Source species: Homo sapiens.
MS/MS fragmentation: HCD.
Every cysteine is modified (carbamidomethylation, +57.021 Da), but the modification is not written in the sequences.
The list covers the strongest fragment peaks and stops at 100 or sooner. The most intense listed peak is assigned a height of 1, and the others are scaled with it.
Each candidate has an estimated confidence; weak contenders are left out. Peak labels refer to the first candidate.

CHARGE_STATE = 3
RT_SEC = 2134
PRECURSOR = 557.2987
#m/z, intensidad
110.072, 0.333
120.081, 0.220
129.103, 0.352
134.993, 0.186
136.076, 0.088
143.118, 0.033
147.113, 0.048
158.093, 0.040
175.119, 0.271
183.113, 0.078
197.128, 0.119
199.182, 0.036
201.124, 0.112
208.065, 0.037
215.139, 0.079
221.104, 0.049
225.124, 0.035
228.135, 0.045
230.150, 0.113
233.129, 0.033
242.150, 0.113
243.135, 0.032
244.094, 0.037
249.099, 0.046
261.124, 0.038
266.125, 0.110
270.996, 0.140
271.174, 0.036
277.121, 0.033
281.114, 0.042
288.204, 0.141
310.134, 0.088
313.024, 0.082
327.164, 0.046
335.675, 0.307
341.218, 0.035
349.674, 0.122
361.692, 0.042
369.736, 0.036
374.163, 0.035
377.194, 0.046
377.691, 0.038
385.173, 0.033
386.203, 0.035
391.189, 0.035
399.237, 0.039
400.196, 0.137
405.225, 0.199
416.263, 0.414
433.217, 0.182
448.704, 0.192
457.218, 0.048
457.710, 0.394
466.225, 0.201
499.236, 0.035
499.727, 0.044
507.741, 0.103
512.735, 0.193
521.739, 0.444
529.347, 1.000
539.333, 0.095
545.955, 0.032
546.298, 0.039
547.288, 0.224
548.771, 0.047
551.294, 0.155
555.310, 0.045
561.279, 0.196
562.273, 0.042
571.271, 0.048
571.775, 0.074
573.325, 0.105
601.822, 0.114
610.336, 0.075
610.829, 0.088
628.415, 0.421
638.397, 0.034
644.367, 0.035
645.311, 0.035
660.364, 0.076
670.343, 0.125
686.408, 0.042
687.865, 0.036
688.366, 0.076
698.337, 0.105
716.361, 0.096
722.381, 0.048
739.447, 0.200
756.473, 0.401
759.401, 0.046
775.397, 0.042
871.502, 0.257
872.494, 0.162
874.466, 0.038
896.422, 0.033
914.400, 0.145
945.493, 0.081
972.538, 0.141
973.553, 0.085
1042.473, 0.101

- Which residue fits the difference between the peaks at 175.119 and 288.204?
  The gap comes to 113.085. The residue that fits is leucine or isoleucine (L/I), residue mass 113.084.

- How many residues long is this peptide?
  14 amino acid residues.

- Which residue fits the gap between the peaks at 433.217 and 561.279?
  They sit 128.062 apart, and that matches glutamine (Q) (residue mass 128.059).

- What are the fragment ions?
  - immonium H, 110.072
- y1-NH3, 158.093
- y1, 175.119
- a2, 197.128
- b2, 225.124
- int. QV, 228.135
- int. IQ, 242.150
- int. DQ, 244.094
- int. HQ, 266.125
- y2-NH3, 271.174
- y2, 288.204
- int. QVI, 341.218
- b6 2+, 349.674
- b7-H2O 2+, 391.189
- y3-NH3, 399.237
- b7 2+, 400.196
- a4, 405.225
- y3, 416.263
- b4, 433.217
- b8-H2O 2+, 448.704
- b8 2+, 457.710
- b9-H2O 2+, 512.735
- b9 2+, 521.739
- y4, 529.347
- y9-H2O 2+, 546.298
- p-H2O 3+, 551.294
- y9 2+, 555.310
- b5, 561.279
- b10-H2O 2+, 562.273
- b10 2+, 571.271
- y10-H2O 2+, 610.336
- y10-NH3 2+, 610.829
- y5, 628.415
- a6, 670.343
- y11 2+, 687.865
- b6, 698.337
- y6-NH3, 739.447
- y6, 756.473
- y7, 871.502
- b9, 1042.473

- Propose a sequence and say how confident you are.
  - [-17.0265]-QLAHQHTDQVIQLR	99%

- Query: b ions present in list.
  b2, b4, b5, b6, b7, b8, b9 and b10.